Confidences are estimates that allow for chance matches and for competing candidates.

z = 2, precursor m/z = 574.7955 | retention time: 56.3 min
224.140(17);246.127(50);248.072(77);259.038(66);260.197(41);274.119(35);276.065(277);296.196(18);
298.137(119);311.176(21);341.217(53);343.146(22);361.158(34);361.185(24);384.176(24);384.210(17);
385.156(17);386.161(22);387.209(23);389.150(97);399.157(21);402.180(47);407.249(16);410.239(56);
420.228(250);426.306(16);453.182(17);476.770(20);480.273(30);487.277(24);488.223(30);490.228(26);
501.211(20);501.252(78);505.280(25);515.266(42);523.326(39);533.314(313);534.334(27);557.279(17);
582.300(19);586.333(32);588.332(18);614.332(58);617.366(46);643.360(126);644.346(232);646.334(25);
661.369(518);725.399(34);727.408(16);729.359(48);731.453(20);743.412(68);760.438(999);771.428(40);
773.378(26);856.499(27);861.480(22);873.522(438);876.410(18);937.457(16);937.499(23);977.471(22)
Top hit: DC(cam)IVQLC(cam)LK
Posterior probability: 99%
Lower-ranked matches: none close
Mods: carbamidomethylation on C2 and carbamidomethylation on C7
Calculated mass: 1147.5730 Da
Error: +3.0 ppm
Matched intensity: 74%
Bond coverage: 6 of 8
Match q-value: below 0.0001
Neutral mass: 1147.576 Da
Order not fixed by the main ion series: D1-C2, L8-K9
Peak assignments:
mz,ion
246.13,int C(cam)I-CO
248.07,a2
260.20,y2
274.12,int C(cam)I
276.07,b2
341.22,int IVQ
361.16,a3
389.15,b3
402.18,int QLC(cam)
420.23,y3
501.25,int C(cam)IVQ
515.27,int QLC(cam)L
533.31,y4
644.35,y5-NH3
661.37,y5
729.36,b6
743.41,y6-NH3
760.44,y6
856.50,y7-NH3
873.52,y7

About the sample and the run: The analysed material came from Adineta vaga. Recorded for this sample: material: whole animal soluble protein extract. Digestion: trypsin. Acquisition was done on timsTOF Pro.